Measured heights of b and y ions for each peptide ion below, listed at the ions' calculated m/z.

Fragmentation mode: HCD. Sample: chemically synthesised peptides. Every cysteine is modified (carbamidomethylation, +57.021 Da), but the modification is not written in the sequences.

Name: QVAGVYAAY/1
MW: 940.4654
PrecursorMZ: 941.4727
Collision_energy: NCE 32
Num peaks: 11
182.081 18 y1
228.134 100 b2
253.118 33 y2
299.171 46 b3
324.155 7 y3
356.193 90 b4
455.261 48 b5
487.219 11 y4
618.325 13 b6
689.362 14 b7
760.399 8 b8

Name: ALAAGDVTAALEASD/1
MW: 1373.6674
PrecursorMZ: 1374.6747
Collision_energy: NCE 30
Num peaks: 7
185.128 20 b2
256.166 35 b3
499.251 28 b6
598.320 54 b7
699.367 59 b8
770.404 100 b9
841.441 67 b10

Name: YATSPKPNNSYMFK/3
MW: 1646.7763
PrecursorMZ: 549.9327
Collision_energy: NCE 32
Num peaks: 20
147.113 17 y1
235.108 42 b2
294.181 22 y2
336.155 4 b3
423.187 2 b4
425.222 9 y3
500.731 14 y8 2+
564.779 16 y9 2+
588.285 6 y4
613.305 61 y10 2+
656.821 29 y11 2+
675.317 8 y5
707.345 48 y12 2+
742.864 41 y13 2+
789.360 6 y6
903.403 5 y7
973.474 3 b9
1000.456 100 y8
1128.551 8 y9
1225.603 12 y10

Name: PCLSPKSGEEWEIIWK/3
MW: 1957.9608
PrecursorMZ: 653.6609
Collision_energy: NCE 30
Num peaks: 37
147.113 32 y1
258.091 74 b2
333.192 77 y2
342.181 5 b6 2+
371.175 22 b3
385.697 6 b7 2+
414.208 2 b8 2+
446.276 22 y3
458.207 36 b4
478.729 6 b9 2+
543.250 11 b10 2+
555.260 8 b5
559.360 17 y4
636.290 11 b11 2+
683.354 7 b6
688.403 20 y5
700.811 72 b12 2+
702.862 13 y11 2+
751.388 72 y12 2+
757.353 38 b13 2+
794.904 50 y13 2+
813.895 6 b14 2+
851.446 59 y14 2+
874.482 23 y6
906.935 2 b15 2+
931.461 100 y15 2+
956.451 6 b9
1003.525 15 y7
1085.493 11 b10
1132.567 7 y8
1189.589 15 y9
1271.573 2 b11
1276.621 21 y10
1400.615 9 b12
1404.716 2 y11
1501.769 2 y12
1513.699 3 b13

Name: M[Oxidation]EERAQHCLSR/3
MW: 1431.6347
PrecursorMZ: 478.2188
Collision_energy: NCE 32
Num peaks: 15
175.119 19 y1
262.151 15 y2
268.136 4 y4 2+
336.666 33 y5 2+
375.235 35 y3
406.128 3 b3
449.695 5 b7 2+
514.264 16 y8 2+
529.711 4 b8 2+
535.266 100 y4
578.786 53 y9 2+
633.266 5 b5
643.307 45 y10 2+
672.325 27 y5
761.325 29 b6

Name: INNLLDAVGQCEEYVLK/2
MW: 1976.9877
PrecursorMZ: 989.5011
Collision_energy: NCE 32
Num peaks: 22
147.113 10 y1
228.134 57 b2
260.197 17 y2
342.177 100 b3
359.265 11 y3
455.261 37 b4
522.329 19 y4
568.345 6 b5
651.371 9 y5
683.372 4 b6
754.409 5 b7
780.414 7 y6
853.478 3 b8
940.444 13 y7
1068.503 5 y8
1125.525 73 y9
1224.593 25 y10
1295.630 22 y11
1410.657 37 y12
1523.741 24 y13
1636.825 4 y14
1750.868 1 y15

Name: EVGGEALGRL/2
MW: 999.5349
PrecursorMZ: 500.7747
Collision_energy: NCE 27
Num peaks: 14
132.102 3 y1
229.118 16 b2
288.203 2 y2
343.161 2 b4
345.224 44 y3
386.719 2 y8 2+
436.253 3 y9 2+
458.309 39 y4
472.204 1 b5
529.346 61 y5
543.241 1 b6
658.388 13 y6
715.410 12 y7
772.431 100 y8

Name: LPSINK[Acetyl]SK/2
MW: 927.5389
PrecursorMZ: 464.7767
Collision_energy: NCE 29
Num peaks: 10
147.113 1 y1
211.144 5 b2
234.145 2 y2
298.176 2 b3
404.250 3 y3
408.235 100 y7 2+
518.293 11 y4
631.377 9 y5
718.409 36 y6
815.462 19 y7

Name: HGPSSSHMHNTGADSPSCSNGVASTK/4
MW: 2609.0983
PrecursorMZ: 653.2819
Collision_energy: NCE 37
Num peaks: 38
147.113 25 y1
195.088 84 b2
248.160 29 y2
335.193 49 y3
345.651 9 b7 2+
379.172 3 b4
391.833 8 b11 3+
406.230 68 y4
410.840 19 b12 3+
411.172 13 b8 2+
434.520 7 b13 3+
462.216 5 y9 2+
466.204 11 b5
472.862 19 b14 3+
479.701 19 b9 2+
501.872 16 b15 3+
505.298 17 y5
536.723 41 b10 2+
553.237 12 b6
554.259 30 y11 2+
562.320 52 y6
563.234 3 b17 3+
587.246 20 b11 2+
615.757 40 b12 2+
651.276 43 b13 2+
676.362 41 y7
690.295 18 b7
708.789 100 b14 2+
752.305 63 b15 2+
763.394 72 y8
800.831 4 b16 2+
821.336 45 b8
844.348 10 b17 2+
923.425 44 y9
958.395 18 b9
1010.457 46 y10
1072.438 8 b10
1107.510 11 y11

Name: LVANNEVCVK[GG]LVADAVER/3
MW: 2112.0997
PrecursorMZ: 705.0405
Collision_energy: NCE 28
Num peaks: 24
175.119 19 y1
213.160 45 b2
284.197 8 b3
304.162 6 y2
403.230 7 y3
474.267 16 y4
557.814 11 y9 2+
589.294 29 y5
621.319 7 b10 2+
641.325 15 b6
660.331 78 y6
687.364 23 y11 2+
736.898 15 y12 2+
740.394 9 b7
759.400 57 y7
801.419 8 y13 2+
858.441 15 y14 2+
872.484 49 y8
915.462 15 y15 2+
950.981 100 y16 2+
999.493 12 b9
1000.515 19 y17 2+
1114.621 16 y9
1373.721 20 y11

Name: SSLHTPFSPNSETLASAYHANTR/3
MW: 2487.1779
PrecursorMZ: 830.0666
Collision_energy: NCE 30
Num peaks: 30
175.119 8 y1
299.656 17 y5 2+
381.188 6 y6 2+
390.210 15 y3
425.214 35 b4
460.223 20 y8 2+
461.247 35 y4
495.741 18 y9 2+
526.262 82 b5
552.283 6 y10 2+
578.275 7 b11 2+
598.306 45 y5
602.807 14 y11 2+
623.315 5 b6
693.320 5 b13 2+
761.369 52 y6
770.383 15 b7
816.392 38 y15 2+
832.406 41 y7
857.415 28 b8
859.908 22 y16 2+
919.438 95 y8
933.442 7 y17 2+
981.969 75 y18 2+
990.475 100 y9
1032.493 24 y19 2+
1068.511 20 b10
1103.559 33 y10
1204.607 34 y11
1385.633 5 b13

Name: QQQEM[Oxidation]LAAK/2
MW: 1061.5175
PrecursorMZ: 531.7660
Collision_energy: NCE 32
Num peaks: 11
147.113 88 y1
218.150 100 y2
257.124 26 b2
289.187 87 y3
402.271 44 y4
403.707 18 y7 2+
549.307 50 y5
678.349 67 y6
806.408 76 y7
916.419 6 b8
934.466 10 y8

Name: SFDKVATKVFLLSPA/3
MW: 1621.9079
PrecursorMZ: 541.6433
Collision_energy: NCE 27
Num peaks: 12
187.108 100 y2
235.108 4 b2
274.140 14 y3
350.135 3 b3
478.230 2 b4
562.311 2 b10 2+
577.298 5 b5
618.853 4 b11 2+
648.335 7 b6
675.395 4 b12 2+
718.911 10 b13 2+
749.383 4 b7